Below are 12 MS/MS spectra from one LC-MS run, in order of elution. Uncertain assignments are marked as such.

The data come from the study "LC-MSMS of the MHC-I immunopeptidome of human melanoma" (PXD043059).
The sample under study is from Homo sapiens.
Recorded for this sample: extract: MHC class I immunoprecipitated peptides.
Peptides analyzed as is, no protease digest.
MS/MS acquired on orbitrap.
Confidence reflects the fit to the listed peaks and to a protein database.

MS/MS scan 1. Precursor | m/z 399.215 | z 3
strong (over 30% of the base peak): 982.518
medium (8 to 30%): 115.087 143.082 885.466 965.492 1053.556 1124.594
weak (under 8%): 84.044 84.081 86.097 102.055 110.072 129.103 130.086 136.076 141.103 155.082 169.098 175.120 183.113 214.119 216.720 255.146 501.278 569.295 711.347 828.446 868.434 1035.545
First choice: AAAPGNGRASAPR
Estimated confidence: 0.98
Molecular formula: C48H82N20O16
Explained intensity: 90%
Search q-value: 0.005
Residues the ladder does not order: N6-R8, A9-P12
Annotated peaks: a2 (115.087); AP-CO internal (141.103); b2 (143.082); PG internal (155.082); AP internal (169.098); y1 (175.120); b3 (214.119); y2-NH3 (255.146); y5 (501.278); y8 (828.446); y9-NH3 (868.434); y9 (885.466); y10-NH3 (965.492); y10 (982.518); y11-H2O (1035.545); y11 (1053.556); y12 (1124.594)

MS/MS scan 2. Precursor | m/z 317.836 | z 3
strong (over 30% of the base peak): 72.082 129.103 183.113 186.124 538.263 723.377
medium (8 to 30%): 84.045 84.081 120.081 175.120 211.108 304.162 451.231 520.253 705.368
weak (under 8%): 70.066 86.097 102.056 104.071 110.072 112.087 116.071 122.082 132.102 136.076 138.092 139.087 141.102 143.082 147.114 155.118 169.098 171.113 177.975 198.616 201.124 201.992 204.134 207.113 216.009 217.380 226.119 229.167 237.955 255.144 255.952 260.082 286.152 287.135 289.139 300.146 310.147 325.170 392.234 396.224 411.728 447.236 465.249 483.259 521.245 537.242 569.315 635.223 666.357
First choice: EVGKSFER
Estimated confidence: 0.99
Molecular formula: C41H66N12O14
Explained intensity: 61%
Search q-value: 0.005
Residues the ladder does not order: none
Annotated peaks: V immonium (72.082); E-H2O immonium (84.045); K-NH3 immonium (84.081); a1 (102.056); R-NH3 immonium (112.087); F immonium (120.081); y1 (175.120); GK internal (186.124); b4-H2O++ (198.616); a2 (201.124); b2-H2O (211.108); y3++ (226.119); y2-H2O (286.152); y2-NH3 (287.135); y2 (304.162); y5-NH3++ (325.170); b4-H2O (396.224); y7++ (411.728); y3 (451.231); b5-H2O (483.259); y4-H2O (520.253); y4 (538.263); y5 (666.357); y6-H2O (705.368); y6 (723.377)

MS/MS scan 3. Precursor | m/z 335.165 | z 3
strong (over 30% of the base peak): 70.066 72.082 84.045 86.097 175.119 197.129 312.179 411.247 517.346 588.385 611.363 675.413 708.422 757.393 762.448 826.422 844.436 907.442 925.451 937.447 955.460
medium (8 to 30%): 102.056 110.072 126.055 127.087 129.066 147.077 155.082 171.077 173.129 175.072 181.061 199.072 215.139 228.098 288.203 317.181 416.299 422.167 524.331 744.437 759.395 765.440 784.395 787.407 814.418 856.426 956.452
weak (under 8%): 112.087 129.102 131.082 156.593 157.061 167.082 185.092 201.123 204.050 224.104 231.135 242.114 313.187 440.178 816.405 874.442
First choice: no peptide assigned

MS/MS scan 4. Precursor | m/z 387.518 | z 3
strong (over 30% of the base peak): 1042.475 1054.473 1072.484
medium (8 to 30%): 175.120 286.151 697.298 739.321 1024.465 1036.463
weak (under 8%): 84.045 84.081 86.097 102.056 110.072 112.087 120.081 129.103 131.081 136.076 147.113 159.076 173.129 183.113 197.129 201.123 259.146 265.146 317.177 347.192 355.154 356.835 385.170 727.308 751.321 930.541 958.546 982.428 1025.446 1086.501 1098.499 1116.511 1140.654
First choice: none found

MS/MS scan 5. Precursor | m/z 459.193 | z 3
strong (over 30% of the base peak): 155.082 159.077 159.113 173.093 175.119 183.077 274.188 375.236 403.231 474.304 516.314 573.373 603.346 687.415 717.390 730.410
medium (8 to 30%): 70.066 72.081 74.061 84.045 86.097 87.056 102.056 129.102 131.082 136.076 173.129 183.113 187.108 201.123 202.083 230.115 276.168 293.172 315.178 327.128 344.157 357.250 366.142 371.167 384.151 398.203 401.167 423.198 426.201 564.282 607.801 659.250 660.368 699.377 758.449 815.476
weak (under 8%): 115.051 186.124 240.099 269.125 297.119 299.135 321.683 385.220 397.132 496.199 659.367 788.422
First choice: unassigned

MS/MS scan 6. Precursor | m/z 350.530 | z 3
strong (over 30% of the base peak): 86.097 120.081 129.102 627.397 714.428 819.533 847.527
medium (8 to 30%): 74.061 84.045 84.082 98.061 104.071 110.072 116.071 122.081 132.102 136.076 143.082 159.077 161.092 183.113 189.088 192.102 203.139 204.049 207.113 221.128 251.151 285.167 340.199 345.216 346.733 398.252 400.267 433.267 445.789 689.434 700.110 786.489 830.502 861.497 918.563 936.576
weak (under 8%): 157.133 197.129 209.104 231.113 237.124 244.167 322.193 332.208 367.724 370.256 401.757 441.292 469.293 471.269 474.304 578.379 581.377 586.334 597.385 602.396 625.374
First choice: STFSGGRIPK
Estimated confidence: 0.60
Annotated peaks: y1++ (74.061); K-NH3 immonium (84.082); L/I immonium (86.097); F immonium (120.081); y1-H2O (129.102); a2 (161.092); b2 (189.088); y2 (244.167); y6 (627.397); y7 (714.428); y8 (861.497)
Another precursor seems to contribute: RQLAKIHAI/3 at m/z 350.56, with y1 (132.102); y2 (203.139); b2 (285.167); y3 (340.199); b3 (398.252); b4 (469.293); y5 (581.377); b5 (597.385); b7 (847.527); b8 (918.563)

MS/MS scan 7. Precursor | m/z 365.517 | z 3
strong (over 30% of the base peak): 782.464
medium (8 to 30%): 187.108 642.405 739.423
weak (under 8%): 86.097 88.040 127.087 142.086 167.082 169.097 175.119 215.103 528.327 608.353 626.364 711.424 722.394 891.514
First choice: no confident match

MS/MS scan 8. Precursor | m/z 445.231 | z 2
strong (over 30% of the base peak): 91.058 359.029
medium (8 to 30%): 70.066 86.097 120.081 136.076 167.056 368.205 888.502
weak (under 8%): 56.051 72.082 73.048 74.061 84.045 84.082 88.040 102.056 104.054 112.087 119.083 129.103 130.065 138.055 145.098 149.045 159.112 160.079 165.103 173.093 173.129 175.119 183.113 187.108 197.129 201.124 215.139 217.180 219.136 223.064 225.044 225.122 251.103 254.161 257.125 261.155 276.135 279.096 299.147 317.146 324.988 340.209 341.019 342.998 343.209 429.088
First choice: no peptide assigned

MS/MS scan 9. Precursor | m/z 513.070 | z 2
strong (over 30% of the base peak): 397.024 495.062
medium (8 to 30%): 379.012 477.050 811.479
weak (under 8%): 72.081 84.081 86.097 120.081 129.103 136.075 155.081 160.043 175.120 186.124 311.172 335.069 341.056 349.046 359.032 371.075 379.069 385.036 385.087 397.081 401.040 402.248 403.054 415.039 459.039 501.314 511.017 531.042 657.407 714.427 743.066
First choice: no reliable match
Some peaks fit a peptide that may have been co-isolated: NVPGGVVAVGR/2 at m/z 512.80, with y1 (175.120); b3 (311.172); y4 (402.248); y5 (501.314); y7 (657.407); y8 (714.427); y9 (811.479)

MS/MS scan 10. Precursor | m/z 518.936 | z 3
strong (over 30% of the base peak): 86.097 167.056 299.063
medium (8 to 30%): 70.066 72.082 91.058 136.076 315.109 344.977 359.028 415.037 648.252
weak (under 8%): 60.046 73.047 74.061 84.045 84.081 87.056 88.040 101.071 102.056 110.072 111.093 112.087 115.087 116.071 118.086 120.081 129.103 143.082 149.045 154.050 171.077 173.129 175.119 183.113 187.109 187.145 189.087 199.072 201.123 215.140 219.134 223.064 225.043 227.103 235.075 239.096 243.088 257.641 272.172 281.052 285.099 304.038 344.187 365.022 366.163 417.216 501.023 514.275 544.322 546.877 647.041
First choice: not identified

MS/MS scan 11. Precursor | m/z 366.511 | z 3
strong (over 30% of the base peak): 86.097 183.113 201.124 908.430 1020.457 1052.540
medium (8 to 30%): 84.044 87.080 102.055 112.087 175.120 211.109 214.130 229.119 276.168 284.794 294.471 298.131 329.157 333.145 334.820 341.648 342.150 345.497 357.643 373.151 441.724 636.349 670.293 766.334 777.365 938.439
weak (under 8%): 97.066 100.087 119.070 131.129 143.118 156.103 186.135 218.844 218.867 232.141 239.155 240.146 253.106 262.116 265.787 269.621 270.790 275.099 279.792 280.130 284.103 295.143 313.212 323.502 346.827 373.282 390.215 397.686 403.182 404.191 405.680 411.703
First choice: unassigned

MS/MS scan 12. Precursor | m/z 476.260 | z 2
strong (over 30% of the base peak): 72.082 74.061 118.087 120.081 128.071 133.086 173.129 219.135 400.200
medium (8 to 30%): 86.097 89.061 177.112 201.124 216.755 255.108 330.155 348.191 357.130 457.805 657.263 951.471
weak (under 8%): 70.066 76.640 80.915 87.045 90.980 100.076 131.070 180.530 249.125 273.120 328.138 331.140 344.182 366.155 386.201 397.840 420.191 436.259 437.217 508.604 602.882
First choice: no peptide assigned